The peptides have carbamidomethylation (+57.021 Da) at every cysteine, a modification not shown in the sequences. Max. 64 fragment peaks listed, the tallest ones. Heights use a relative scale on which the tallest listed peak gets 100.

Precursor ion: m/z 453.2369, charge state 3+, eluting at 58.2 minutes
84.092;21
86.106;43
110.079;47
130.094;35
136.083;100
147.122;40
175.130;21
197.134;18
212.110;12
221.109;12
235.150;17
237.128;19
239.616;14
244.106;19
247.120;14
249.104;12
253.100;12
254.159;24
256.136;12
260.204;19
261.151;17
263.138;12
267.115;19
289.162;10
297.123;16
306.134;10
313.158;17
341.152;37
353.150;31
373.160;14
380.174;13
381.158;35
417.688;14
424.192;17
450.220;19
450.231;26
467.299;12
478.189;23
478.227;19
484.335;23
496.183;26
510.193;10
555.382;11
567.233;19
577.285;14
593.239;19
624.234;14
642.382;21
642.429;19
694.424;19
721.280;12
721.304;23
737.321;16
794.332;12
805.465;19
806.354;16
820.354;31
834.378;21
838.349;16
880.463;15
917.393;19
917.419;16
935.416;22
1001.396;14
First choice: no reliable match

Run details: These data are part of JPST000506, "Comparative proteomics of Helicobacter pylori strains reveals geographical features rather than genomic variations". Experimental condition: organism: Helicobacter pylori. The proteins underwent trypsin digestion.